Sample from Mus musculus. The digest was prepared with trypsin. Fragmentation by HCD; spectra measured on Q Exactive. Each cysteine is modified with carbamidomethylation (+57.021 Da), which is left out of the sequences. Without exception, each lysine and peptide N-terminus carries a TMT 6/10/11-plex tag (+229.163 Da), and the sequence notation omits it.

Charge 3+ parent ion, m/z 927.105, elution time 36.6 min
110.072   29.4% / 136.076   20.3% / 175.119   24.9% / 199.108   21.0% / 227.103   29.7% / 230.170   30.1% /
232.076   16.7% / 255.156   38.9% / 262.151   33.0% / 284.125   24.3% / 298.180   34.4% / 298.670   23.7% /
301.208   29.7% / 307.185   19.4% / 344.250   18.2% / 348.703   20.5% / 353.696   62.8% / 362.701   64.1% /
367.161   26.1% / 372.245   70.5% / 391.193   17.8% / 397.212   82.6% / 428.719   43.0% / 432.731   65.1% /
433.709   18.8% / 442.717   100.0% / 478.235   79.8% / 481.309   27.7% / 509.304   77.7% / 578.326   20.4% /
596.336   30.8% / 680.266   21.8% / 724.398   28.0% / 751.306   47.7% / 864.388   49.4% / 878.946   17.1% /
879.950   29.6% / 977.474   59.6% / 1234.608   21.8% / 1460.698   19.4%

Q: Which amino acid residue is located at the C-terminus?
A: Arginine, symbol R.

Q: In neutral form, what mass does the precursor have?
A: 2778.293 Da, i.e. (m/z − 1.00728) × 3.

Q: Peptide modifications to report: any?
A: No, there is none to report.

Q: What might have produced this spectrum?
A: AAHSQCAYSNPEGTVLLACEESR, 99%

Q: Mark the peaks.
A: b(6)++ (442.717); b(7)++ (478.235); b(3)+ (509.304); b(2)+ (372.245); b(5)++ (362.701); b(5)-H2O++ (353.696); y(8)+ (977.474); y(7)+ (864.388); y(6)+ (751.306); b(3)++ (255.156); y(2)+ (262.151); b(4)+ (596.336); whole tag (230.170); b(1)+ (301.208); PE internal (227.103); immonium H (110.072); b(5)+ (724.398); a(3)+ (481.309); y(1)+ (175.119); PEG internal (284.125); b(4)++ (298.670); y(5)+ (680.266); y(11)+ (1234.608); PE-CO internal (199.108); b(4)-H2O+ (578.326); immonium Y (136.076); y(13)+ (1460.698); b(6)-H2O++ (433.709); a(2)+ (344.250); y(3)+ (391.193); CA internal (232.076)

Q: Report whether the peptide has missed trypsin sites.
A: None present.

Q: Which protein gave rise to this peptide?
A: Carboxypeptidase N subunit 2 (Cpn2, Q9DBB9), residues 476 to 498.